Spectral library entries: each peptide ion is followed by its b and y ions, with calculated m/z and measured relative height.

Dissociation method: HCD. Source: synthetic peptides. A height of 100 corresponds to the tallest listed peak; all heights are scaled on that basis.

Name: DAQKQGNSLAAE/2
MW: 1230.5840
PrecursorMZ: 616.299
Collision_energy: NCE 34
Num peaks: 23
148.060 100 y(1)
187.071 20 b(2)
219.098 97 y(2)
290.135 14 y(3)
315.130 14 b(3)
371.678 4 b(7) 2+
403.219 2 y(4)
415.194 38 b(8) 2+
443.225 8 b(4)
471.736 6 b(9) 2+
507.254 5 b(10) 2+
542.773 2 b(11) 2+
558.786 2 y(11) 2+
571.283 12 b(5)
661.315 1 y(7)
742.348 8 b(7)
789.374 2 y(8)
829.380 31 b(8)
917.469 7 y(9)
942.464 6 b(9)
1013.501 6 b(10)
1045.527 1 y(10)
1084.538 1 b(11)

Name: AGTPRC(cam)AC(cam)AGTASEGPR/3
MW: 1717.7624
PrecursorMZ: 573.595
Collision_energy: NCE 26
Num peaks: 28
129.066 7 b(2)
230.114 22 b(3)
272.172 5 y(2)
329.193 29 y(3)
359.180 9 y(7) 2+
387.691 5 y(8) 2+
437.687 22 b(8) 2+
458.236 14 y(4)
473.205 17 b(9) 2+
501.716 12 b(10) 2+
503.225 9 y(10) 2+
545.268 82 y(5)
552.240 13 b(11) 2+
587.758 5 b(12) 2+
616.305 88 y(6)
643.298 5 b(6)
696.809 9 y(13) 2+
714.335 15 b(7)
717.353 36 y(7)
745.335 92 y(14) 2+
774.374 100 y(8)
795.859 5 y(15) 2+
824.370 15 y(16) 2+
845.411 41 y(9)
874.366 20 b(8)
945.403 15 b(9)
1002.424 13 b(10)
1005.442 11 y(10)

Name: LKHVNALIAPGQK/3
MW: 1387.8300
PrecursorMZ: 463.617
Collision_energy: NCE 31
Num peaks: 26
147.113 11 y(1)
215.126 15 y(4) 2+
242.186 2 b(2)
250.645 4 y(5) 2+
275.171 4 y(2)
296.682 2 b(5) 2+
307.187 1 y(6) 2+
332.193 18 y(3)
332.200 18 b(6) 2+
379.245 2 b(3)
388.742 26 b(7) 2+
429.246 100 y(4)
445.285 4 b(8) 2+
478.314 2 b(4)
480.803 2 b(9) 2+
500.283 52 y(5)
574.333 2 y(11) 2+
592.357 3 b(5)
613.367 36 y(6)
638.380 1 y(12) 2+
663.394 16 b(6)
726.451 4 y(7)
776.478 20 b(7)
797.488 2 y(8)
889.562 2 b(8)
960.599 2 b(9)